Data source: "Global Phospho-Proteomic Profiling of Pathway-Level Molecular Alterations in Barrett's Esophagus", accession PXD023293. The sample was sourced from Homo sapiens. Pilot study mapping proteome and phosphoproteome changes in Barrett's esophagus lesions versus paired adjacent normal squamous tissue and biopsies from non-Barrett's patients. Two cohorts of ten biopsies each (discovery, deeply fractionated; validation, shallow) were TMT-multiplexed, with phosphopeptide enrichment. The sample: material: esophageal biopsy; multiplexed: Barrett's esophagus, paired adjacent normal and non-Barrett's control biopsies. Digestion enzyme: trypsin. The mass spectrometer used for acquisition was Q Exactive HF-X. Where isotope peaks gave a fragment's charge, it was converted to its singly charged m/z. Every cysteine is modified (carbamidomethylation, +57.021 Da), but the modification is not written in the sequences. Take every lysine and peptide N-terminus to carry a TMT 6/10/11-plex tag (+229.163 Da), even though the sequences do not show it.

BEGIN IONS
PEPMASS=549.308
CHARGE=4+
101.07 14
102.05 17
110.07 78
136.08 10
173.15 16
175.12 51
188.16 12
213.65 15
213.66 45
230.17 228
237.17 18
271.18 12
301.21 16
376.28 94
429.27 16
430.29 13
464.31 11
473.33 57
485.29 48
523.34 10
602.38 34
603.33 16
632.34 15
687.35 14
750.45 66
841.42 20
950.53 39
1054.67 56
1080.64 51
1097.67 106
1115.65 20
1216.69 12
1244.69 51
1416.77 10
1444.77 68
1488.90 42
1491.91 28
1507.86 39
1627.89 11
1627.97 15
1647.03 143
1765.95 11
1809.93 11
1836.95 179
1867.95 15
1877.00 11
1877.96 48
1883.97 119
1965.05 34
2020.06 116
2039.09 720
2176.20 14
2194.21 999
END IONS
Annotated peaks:
376.28: y(1) +K
750.45: y(4) +MSR
950.53: y(6) +AE
1507.86: y(9) +AKE
1765.95: y(11) +EE
301.21: b(1) +A
429.27: b(2) +Q
687.35: b(4) +EE
1115.65: b(6) +AK
1244.69: b(7) +E
1444.77: b(9) +AE
602.38: y(3)-NH3
1877.00: y(12)-NH3
1216.69: a(7)
1416.77: a(9)
2194.21: parent
101.07: immonium Q
102.05: immonium E
230.17: cleaved tag
First choice: AQEEAKEAEMSRK
Match probability: 0.90
Lower-ranked matches: none in contention
Modifications: only the fixed ones
Calculated mass: 2193.2032 Da
Intensity explained: 45%
Backbone bonds with an ion: 7 of 12
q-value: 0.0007
Protein match: DnaJ homolog subfamily C member 9 (DNAJC9, Q8WXX5)
Protein positions: 193-205
Taxon: Homo sapiens
Neutral mass: 2193.203 Da